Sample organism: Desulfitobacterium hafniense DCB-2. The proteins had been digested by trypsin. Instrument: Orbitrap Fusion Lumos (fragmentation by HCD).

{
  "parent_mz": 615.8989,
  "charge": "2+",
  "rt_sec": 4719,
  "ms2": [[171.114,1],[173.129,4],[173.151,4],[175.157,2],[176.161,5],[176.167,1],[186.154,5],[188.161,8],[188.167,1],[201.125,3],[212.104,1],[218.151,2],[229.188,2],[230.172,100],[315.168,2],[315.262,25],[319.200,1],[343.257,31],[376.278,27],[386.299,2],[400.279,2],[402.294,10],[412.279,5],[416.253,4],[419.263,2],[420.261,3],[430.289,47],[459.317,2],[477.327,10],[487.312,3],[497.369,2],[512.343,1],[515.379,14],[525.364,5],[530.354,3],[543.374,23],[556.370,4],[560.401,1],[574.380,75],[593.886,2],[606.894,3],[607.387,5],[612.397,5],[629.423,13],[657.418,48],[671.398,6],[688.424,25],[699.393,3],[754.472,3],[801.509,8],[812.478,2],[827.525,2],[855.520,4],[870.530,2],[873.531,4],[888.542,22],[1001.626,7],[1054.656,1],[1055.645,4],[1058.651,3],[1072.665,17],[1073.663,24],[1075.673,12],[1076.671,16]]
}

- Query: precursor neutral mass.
  1229.783 Da, found by subtracting 1.00728 from the m/z and multiplying the difference by 2.

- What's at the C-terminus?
  Lysine (K)

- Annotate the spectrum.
  y1 +K(+229.16)	376.278
y2 +T	477.327
y3 +P	574.380
y4 +N	688.424
y5 +L	801.509
y6 +S	888.542
b1 +(+229.16)-L	343.257
b2 +S	430.289
b3 +L	543.374
b4 +N	657.418
b5 +P	754.472
b6 +T	855.520
y2-H2O	459.317
y3-H2O	556.370
y4-NH3	671.398
y6-H2O	870.530
b2-H2O	412.279
b3-H2O	525.364
a1	315.262
a2	402.294
a3	515.379
a4	629.423
a6	827.525
precursor-H2O^2	606.894
precursor-NH3^2	607.387
internal SL-CO	173.129
internal SL	201.125
internal NP	212.104
internal SLN	315.168
tag ion	230.172

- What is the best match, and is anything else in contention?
  (+229.16)-LSLNPTK(+229.16) (confidence 0.99)